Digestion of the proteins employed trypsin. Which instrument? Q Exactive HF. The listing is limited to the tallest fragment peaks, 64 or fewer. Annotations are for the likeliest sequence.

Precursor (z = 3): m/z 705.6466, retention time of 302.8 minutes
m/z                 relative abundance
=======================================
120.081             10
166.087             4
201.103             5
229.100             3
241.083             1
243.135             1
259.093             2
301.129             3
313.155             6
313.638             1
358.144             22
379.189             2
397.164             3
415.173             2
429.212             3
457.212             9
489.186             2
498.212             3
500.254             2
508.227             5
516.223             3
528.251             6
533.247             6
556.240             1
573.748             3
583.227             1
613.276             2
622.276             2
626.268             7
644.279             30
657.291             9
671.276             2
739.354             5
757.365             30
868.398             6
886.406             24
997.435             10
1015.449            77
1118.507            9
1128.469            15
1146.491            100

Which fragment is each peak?
166.09: y1+ +F; 313.16: y2+ +F; 301.13: b2+ +HY; 415.17: b3+ +N; 516.22: b4+ +T; 644.28: b5+ +Q; 757.37: b6+ +I; 379.19: b6++; 886.41: b7+ +E; 1015.45: b8+ +E; 508.23: b8++; 1146.49: b9+ +M; 573.75: b9++; 622.28: b10++ +P; 397.16: b3-H2O+; 498.21: b4-H2O+; 626.27: b5-H2O+; 313.64: b5-H2O++; 739.35: b6-H2O+; 868.40: b7-H2O+; 997.44: b8-H2O+; 1128.47: b9-H2O+; 613.28: b10-H2O++; 229.10: internal-MP; 241.08: internal-EE-H2O; 243.14: internal-IE; 259.09: internal-EE; 358.14: internal-EMP; 457.21: internal-PMEV; 489.19: internal-EMPM; 528.25: internal-PMEVA; 657.29: internal-PMEVAE; 120.08: imm F

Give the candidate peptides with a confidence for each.
1. HYNTQIEEMPMEVAEFF 0.99

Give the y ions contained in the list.
y1 and y2.

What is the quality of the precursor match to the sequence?
The m/z calculates to 705.6448, so the error is +2.6 ppm.